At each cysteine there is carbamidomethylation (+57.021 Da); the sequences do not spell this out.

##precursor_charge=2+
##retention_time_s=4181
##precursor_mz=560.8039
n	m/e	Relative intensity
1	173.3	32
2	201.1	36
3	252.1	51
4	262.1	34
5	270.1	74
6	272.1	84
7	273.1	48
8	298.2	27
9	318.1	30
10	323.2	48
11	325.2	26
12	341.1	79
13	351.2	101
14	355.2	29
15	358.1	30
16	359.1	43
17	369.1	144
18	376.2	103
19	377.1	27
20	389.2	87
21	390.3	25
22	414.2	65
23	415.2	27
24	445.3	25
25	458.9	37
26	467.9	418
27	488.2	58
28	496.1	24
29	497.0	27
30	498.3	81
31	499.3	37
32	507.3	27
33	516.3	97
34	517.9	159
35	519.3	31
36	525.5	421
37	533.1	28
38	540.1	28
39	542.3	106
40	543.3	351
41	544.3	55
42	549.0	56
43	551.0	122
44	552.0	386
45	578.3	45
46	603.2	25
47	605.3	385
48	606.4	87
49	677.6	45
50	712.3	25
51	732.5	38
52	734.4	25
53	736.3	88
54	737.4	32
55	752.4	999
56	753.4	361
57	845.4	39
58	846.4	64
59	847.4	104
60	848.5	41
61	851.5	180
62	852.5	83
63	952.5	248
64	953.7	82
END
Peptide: APTVFSETLR
Certainty: 99%
Calculated monoisotopic mass: 1119.5924 Da; Precursor error: +0.7 ppm; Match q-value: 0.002; Source protein: Iron complex transport system substrate-binding protein (HNR31_001983, A0A7V9Z6Y2); Taxon: Thermaerobacillus caldiproteolyticus; Measured neutral mass: 1119.593 Da; Peptide ends: one end was not made by the enzyme
Assignments:
y3 389.2
y5 605.3
y6 752.4
y7 851.5
y8 952.5
y9(2+) 525.5
b3 270.1
b4 369.1
b5 516.3
b7 732.5
y6-18 734.4
y8-18(2+) 467.9
b3-18 252.1
b4-18 351.2
b5-18 498.3
a4 341.1
prec-18(2+) 552.0
y3 iso1 390.3
y5 iso1 606.4
y6 iso1 753.4
y7 iso1 852.5
y8 iso1 953.7

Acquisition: This one is from Thermaerobacillus caldiproteolyticus. Recorded for this sample: strain: 1A02591; material: culture supernatant (secretome); medium: casein medium (0.3% casein, 0.2% yeast extract, artificial seawater, pH 7.5); time: 12 h growth at 55°C; extract: TCA/acetone precipitated proteins, trypsin digest; genome: JAEILW000000000. Protease used: trypsin. Fragmentation was carried out by CID, with LTQ Orbitrap Elite as the instrument. Fragment m/z values are accurate only to about 0.5.